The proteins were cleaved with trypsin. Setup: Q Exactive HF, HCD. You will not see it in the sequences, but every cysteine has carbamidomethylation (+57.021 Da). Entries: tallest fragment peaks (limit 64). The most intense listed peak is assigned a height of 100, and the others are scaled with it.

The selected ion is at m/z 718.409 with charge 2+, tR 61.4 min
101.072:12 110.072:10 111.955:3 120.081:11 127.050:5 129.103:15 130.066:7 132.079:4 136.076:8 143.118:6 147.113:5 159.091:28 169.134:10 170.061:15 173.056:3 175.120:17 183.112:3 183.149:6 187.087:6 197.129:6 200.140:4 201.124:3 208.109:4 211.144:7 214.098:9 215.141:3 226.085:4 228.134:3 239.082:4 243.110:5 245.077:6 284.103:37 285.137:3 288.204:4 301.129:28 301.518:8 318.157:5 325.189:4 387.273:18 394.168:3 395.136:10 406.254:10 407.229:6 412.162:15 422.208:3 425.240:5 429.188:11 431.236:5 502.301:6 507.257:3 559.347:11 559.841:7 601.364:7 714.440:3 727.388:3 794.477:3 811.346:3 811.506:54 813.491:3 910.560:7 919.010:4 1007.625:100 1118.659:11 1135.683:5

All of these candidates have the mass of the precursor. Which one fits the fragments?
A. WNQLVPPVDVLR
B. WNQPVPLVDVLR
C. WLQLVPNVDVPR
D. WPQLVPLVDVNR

WNQPVPLVDVLR, listed as B. Matches (b and y ions) = 9 for A, 13 for B, 1 for C and 1 for D.

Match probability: 0.99
Peak identities:
imm(Q) 101.07
imm(W) 159.09
int. PV-CO 169.13
y1 175.12
int. PL-CO 183.15
int. PV 197.13
int. PL 211.14
int. NQ 243.11
b2-NH3 284.10
y2 288.20
b2 301.13
int. QPV 325.19
y3 387.27
y7 2+ 406.25
b3-NH3 412.16
int. PLVD 425.24
b3 429.19
y4 502.30
y10-H2O 2+ 559.35
y10-NH3 2+ 559.84
y5 601.36
y6 714.44
y7-NH3 794.48
y7 811.51
y8 910.56
y9 1007.63
y10-NH3 1118.66
y10 1135.68